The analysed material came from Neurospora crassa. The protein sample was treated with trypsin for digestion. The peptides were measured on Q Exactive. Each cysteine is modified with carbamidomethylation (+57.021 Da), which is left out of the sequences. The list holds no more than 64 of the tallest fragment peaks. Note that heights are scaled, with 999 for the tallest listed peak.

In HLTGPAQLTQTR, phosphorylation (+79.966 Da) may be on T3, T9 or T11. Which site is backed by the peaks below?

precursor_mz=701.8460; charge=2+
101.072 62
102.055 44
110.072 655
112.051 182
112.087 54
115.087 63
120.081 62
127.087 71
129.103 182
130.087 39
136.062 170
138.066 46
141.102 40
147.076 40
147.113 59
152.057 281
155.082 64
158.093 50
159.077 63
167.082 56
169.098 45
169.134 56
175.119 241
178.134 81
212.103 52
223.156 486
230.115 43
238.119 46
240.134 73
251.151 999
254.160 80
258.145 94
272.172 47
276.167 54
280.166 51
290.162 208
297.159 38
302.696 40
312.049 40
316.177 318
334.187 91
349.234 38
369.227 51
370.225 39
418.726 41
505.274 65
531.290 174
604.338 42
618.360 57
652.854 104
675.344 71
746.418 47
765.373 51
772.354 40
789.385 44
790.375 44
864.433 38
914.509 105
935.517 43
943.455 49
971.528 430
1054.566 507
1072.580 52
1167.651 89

Site assignment: T3 (HLT[+79.9663]GPAQLTQTR). Ion evidence (y4 at 505.274, y8 at 914.509 and y9 at 971.528) fits T3, not T9. The ion evidence from y4 at 505.274, y8 at 914.509 and y9 at 971.528 matches a modified T3 and not a modification on T11.

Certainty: confident
Explained peaks:
ion	m/z
b2	251.151
imm. H	110.072
y10-H3PO4	1054.566
a2	223.156
y9	971.528
y1	175.119
y8	914.509
p-H3PO4^2+	652.854
b3-H3PO4	334.187
y11-H3PO4	1167.651
int. GP-CO	127.087
y4	505.274
int. GP	155.082
imm. Q	101.072
y5	618.360
y2	276.167
imm. R-NH3	112.087
int. TQ-H2O	212.103
y1-NH3	158.093
y6	746.418
int. PA	169.098
int. TQ	230.115
int. PA-CO	141.102
int. PAQ	297.159